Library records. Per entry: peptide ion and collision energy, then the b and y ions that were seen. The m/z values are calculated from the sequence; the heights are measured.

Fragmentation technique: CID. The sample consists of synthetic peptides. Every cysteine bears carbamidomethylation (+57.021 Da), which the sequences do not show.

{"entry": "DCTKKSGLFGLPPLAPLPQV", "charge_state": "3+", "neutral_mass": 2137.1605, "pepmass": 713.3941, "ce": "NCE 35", "mz": [343.198, 553.334, 604.311, 624.372, 652.837, 757.905, 793.424, 841.950, 890.440, 898.492, 931.561, 932.059, 947.019, 1011.048, 1012.074, 1207.614], "rel_int": [44.0, 23.0, 9.0, 5.0, 1.0, 14.0, 100.0, 2.0, 5.0, 3.0, 9.0, 7.0, 8.0, 30.0, 10.0, 2.0], "assignment": ["y3", "y5", "b11++", "y6", "b12++", "b14++", "b15++", "b16++", "b8", "b17++", "y9", "y18++", "b18++", "b19++", "y19++", "b11"]}

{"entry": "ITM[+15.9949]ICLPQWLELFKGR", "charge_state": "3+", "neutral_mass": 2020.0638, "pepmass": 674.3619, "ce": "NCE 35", "mz": [215.139, 362.174, 431.761, 475.258, 507.304, 524.801, 620.388, 635.289, 693.898, 748.373, 749.430, 773.914, 830.456, 862.515, 903.973, 954.497, 1048.594, 1273.705], "rel_int": [2.0, 7.0, 2.0, 5.0, 2.0, 1.0, 3.0, 5.0, 24.0, 5.0, 4.0, 100.0, 82.0, 2.0, 79.0, 12.0, 1.0, 2.0], "assignment": ["b2", "b3", "y7++", "b4", "y4", "y8++", "y5", "b5", "y11++", "b6", "y6", "y12++", "y13++", "y7", "y14++", "y15++", "y8", "y10"]}

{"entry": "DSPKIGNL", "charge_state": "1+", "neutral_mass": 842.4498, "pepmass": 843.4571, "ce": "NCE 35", "mz": [300.119, 416.250, 428.214, 541.298, 544.345, 598.320, 641.398, 712.362, 728.430], "rel_int": [1.0, 3.0, 8.0, 45.0, 13.0, 11.0, 100.0, 23.0, 89.0], "assignment": ["b3", "y4", "b4", "b5", "y5", "b6", "y6", "b7", "y7"]}

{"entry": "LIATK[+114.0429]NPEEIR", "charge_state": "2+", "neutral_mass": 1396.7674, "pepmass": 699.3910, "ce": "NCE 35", "mz": [227.175, 288.203, 298.213, 321.203, 399.260, 417.246, 500.265, 546.288, 550.788, 555.793, 586.307, 612.335, 641.398, 642.849, 643.341, 755.441, 757.384, 852.494, 981.536, 999.522, 1100.569, 1110.579, 1171.607, 1223.663], "rel_int": [5.0, 11.0, 4.0, 1.0, 4.0, 6.0, 9.0, 42.0, 38.0, 6.0, 100.0, 2.0, 26.0, 39.0, 48.0, 16.0, 53.0, 2.0, 3.0, 15.0, 11.0, 7.0, 16.0, 8.0], "assignment": ["b2", "y2", "b3", "b5++", "b4", "y3", "y7++", "y4", "y8++", "b9++", "y9++", "b10++", "b5", "y10++", "y5", "b6", "y6", "b7", "b8", "y7", "y8", "b9", "y9", "b10"]}

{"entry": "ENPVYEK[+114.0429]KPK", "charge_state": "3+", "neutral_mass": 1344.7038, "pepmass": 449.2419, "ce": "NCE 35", "mz": [244.166, 307.703, 372.261, 453.756, 503.290, 551.816, 614.398], "rel_int": [7.0, 2.0, 8.0, 38.0, 8.0, 100.0, 15.0], "assignment": ["y2", "y4++", "y3", "y6++", "y7++", "y8++", "y4"]}

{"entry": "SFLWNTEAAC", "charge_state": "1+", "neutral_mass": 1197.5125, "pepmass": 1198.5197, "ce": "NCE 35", "mz": [534.271, 551.213, 648.314, 665.256, 749.362, 851.335, 878.404, 949.441, 964.419, 1020.479], "rel_int": [2.8, 4.2, 9.9, 14.1, 8.5, 21.1, 15.5, 40.8, 16.9, 100.0], "assignment": ["b4", "y5", "b5", "y6", "b6", "y7", "b7", "b8", "y8", "b9"]}

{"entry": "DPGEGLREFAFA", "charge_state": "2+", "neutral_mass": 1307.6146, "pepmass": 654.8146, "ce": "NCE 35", "mz": [237.123, 308.160, 399.151, 455.229, 456.173, 501.238, 536.757, 548.775, 569.257, 584.271, 597.301, 610.291, 725.358, 740.373, 853.457, 854.400, 910.478, 1001.469, 1072.506, 1096.542], "rel_int": [8.0, 2.0, 5.0, 1.0, 2.0, 2.0, 26.0, 3.0, 4.0, 1.0, 7.0, 100.0, 3.0, 6.0, 2.0, 4.0, 11.0, 9.0, 33.0, 2.0], "assignment": ["y2", "y3", "b4", "y4", "b5", "b9++", "b10++", "y10++", "b6", "y5", "y11++", "b11++", "b7", "y6", "y7", "b8", "y8", "b9", "b10", "y10"]}

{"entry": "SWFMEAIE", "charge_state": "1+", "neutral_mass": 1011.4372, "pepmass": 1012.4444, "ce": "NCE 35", "mz": [332.182, 421.187, 461.224, 552.228, 592.265, 681.270, 739.333, 752.307, 865.391], "rel_int": [4.0, 3.0, 6.1, 3.0, 8.1, 12.1, 3.0, 64.6, 100.0], "assignment": ["y3", "b3", "y4", "b4", "y5", "b5", "y6", "b6", "b7"]}

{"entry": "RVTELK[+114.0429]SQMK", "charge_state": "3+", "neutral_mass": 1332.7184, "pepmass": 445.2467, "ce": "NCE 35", "mz": [128.592, 147.113, 243.637, 247.126, 256.177, 278.153, 300.179, 357.224, 368.195, 406.212, 421.248, 424.737, 464.764, 486.267, 489.258, 493.244, 528.793, 539.782, 589.316, 594.314, 599.351, 735.382, 841.489, 848.466], "rel_int": [7.0, 10.0, 3.0, 1.0, 4.0, 10.0, 2.0, 10.0, 44.0, 18.0, 54.0, 45.0, 4.0, 53.0, 4.0, 100.0, 11.0, 6.0, 7.0, 25.0, 52.0, 14.0, 1.0, 1.0], "assignment": ["b2++", "y1", "b4++", "y4++", "b2", "y2", "b5++", "b3", "y5++", "y3", "b6++", "y6++", "b7++", "b4", "y7++", "y4", "b8++", "y8++", "y9++", "b9++", "b5", "y5", "b6", "y6"]}

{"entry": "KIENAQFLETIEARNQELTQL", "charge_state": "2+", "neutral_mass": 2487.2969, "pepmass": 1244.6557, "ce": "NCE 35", "mz": [371.229, 474.292, 485.272, 556.309, 587.809, 601.312, 603.335, 644.351, 657.854, 684.367, 731.393, 822.441, 829.441, 831.436, 845.436, 879.463, 902.976, 943.492, 944.520, 967.005, 1001.537, 1002.523, 1008.013, 1059.545, 1064.555, 1072.575, 1073.563, 1115.079, 1124.066, 1174.610, 1179.108, 1180.608, 1201.617, 1287.694, 1314.701, 1415.749, 1416.737, 1487.774, 1544.792, 1643.875, 1657.875, 1757.918, 1804.944, 1885.977, 1933.003], "rel_int": [2.0, 3.0, 4.0, 10.0, 1.0, 4.0, 5.0, 4.0, 3.0, 13.0, 4.0, 2.0, 2.0, 16.0, 7.0, 8.0, 4.0, 17.0, 31.0, 5.0, 32.0, 13.0, 48.0, 6.0, 58.0, 100.0, 61.0, 63.0, 11.0, 19.0, 100.0, 31.0, 80.0, 30.0, 38.0, 79.0, 57.0, 16.0, 57.0, 18.0, 48.0, 9.0, 46.0, 7.0, 17.0], "assignment": ["b3", "y4", "b4", "b5", "b10++", "y10++", "y5", "b11++", "y11++", "b6", "y6", "b14++", "y14++", "b7", "y7", "b15++", "y15++", "b16++", "b8", "y16++", "y8", "y17++", "b17++", "y18++", "b18++", "y9", "b9", "b19++", "y19++", "b10", "b20++", "y20++", "y10", "b11", "y11", "y12", "b12", "b13", "y13", "b14", "y14", "b15", "y15", "b16", "y16"]}

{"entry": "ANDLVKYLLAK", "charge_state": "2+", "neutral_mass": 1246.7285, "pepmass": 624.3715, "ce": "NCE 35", "mz": [218.150, 301.114, 331.234, 368.242, 444.318, 513.267, 531.832, 588.853, 607.381, 641.362, 735.476, 804.425, 917.509, 1030.593, 1062.656, 1101.630], "rel_int": [28.0, 7.0, 49.0, 1.0, 26.0, 1.0, 96.0, 15.0, 100.0, 27.0, 2.0, 12.0, 41.0, 48.0, 3.0, 30.0], "assignment": ["y2", "b3", "y3", "y6++", "y4", "b5", "y9++", "y10++", "y5", "b6", "y6", "b7", "b8", "b9", "y9", "b10"]}